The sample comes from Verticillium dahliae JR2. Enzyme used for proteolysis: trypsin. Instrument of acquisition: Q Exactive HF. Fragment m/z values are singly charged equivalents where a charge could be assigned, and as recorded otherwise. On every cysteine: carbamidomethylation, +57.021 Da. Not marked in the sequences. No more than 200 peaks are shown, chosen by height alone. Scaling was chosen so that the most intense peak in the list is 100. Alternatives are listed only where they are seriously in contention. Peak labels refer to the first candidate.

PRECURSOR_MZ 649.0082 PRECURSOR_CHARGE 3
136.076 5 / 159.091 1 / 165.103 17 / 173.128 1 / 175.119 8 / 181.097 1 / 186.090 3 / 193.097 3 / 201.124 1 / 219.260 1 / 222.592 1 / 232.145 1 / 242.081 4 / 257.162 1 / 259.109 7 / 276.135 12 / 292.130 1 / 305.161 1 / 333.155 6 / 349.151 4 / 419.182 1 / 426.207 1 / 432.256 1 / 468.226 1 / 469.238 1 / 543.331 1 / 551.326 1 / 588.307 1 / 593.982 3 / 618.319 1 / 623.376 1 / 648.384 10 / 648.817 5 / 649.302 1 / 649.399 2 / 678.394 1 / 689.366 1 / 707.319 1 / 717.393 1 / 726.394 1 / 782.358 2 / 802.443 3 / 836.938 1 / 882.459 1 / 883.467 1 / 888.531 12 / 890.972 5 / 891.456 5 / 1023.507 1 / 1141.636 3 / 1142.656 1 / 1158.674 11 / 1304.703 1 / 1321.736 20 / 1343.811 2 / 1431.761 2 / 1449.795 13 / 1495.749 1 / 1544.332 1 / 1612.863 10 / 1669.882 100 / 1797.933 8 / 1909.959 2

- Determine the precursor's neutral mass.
  The expression (m/z − 1.00728) × 3 evaluates to 1944.003 Da.

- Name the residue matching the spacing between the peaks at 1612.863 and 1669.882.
  Taking the difference yields 57.019, in agreement with glycine (G), residue mass 57.021.

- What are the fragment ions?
  175.119 → y1
678.394 → y6
888.531 → y8
551.326 → y10^2+
1158.674 → y11
1321.736 → y12
1449.795 → y13
1612.863 → y14
1669.882 → y15
1797.933 → y16
276.135 → b2
333.155 → b3
257.162 → y2-17
1304.703 → y12-17
259.109 → b2-17
305.161 → a3
173.128 → LS-28 internal
201.124 → LS internal
292.130 → YQ internal
349.151 → QGY internal
136.076 → Y immonium

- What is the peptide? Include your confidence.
  FQGYQYGGRPLGLSFVR
Certainty: 99%